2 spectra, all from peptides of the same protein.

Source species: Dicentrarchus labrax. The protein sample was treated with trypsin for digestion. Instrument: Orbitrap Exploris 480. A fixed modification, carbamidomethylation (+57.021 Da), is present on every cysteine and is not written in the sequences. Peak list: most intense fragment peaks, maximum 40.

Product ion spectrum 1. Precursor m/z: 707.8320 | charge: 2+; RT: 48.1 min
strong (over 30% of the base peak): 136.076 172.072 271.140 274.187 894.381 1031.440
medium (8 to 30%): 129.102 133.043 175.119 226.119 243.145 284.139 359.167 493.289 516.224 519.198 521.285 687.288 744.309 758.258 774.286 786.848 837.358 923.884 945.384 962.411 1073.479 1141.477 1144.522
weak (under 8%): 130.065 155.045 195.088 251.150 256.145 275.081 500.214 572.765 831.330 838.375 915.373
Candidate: GNVLHGEMMGDVR
Match probability: 0.99
Other candidates: none close
Fragment annotation:
- 155.05: b2-NH3
- 172.07: b2
- 175.12: y1
- 195.09: int HG
- 243.15: a3
- 251.15: int LH
- 271.14: b3
- 274.19: y2
- 493.29: a5
- 516.22: y9++
- 521.29: b5
- 572.77: y10++
- 837.36: y7
- 894.38: y8
- 1031.44: y9
- 1141.48: b11
- 1144.52: y10

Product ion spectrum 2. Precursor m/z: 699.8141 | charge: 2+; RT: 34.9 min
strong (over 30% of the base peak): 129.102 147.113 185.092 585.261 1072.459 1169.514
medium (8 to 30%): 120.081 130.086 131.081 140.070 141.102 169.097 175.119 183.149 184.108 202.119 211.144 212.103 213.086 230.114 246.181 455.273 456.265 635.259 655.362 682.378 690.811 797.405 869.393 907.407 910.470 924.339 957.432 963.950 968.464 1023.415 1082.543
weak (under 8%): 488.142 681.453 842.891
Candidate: QTPN[Deamidated]CDTTSFVK
Match probability: 0.99
Other candidates: none close
Fragment annotation:
- 120.08: imm. F
- 129.10: y1-H2O
- 130.09: y1-NH3
- 147.11: y1
- 202.12: a2
- 212.10: b2-H2O
- 213.09: b2-NH3
- 230.11: b2
- 246.18: y2
- 488.14: int PN[Deamidated]CD
- 585.26: y10++
- 682.38: y6
- 690.81: precursor-H2O++
- 797.41: y7
- 957.43: y8
- 1072.46: y9
- 1169.51: y10

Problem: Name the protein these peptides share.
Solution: Complement component c3-1 (C3, F8R8R0).